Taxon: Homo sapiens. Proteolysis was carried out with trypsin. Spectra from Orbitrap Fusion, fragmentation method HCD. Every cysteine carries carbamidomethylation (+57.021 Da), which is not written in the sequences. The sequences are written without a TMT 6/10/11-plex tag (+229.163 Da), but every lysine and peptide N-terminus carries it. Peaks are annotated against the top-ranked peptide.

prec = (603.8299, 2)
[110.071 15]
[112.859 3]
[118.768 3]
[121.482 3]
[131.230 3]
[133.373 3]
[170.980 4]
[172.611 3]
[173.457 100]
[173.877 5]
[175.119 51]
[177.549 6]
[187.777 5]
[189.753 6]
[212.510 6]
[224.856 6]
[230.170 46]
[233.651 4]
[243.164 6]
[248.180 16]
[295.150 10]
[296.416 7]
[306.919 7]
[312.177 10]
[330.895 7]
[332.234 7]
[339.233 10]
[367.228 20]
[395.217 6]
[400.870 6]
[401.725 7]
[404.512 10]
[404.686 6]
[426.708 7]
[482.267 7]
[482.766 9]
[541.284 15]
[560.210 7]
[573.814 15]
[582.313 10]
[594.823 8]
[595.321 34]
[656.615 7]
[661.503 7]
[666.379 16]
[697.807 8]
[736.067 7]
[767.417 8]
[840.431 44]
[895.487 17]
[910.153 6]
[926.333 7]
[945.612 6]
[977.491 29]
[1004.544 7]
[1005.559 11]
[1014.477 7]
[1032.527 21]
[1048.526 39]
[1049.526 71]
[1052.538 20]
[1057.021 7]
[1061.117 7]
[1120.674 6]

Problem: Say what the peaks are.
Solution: y1 175.119 | cleaved tag 230.170 | y7 840.431 | precursor-NH3^2 595.321 | b7 1032.527 | b1 367.228 | b6 895.487 | b4 666.379 | y4 541.284 | imm H 110.071 | y2-NH3 295.150 | y2 312.177 | a1 339.233 | b5 767.417 | precursor-H2O^2 594.823 | a7 1004.544

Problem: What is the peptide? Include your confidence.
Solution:
- HGLETQHR, probability 0.95

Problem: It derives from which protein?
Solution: Protein Hook homolog 2 (HOOK2, Q96ED9), residues 497 to 504.

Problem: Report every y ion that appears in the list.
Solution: y1, y2, y4 and y7.

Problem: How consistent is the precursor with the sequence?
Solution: The computed m/z is 603.8307; the error is therefore -1.3 ppm.

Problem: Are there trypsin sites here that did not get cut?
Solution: No site was missed.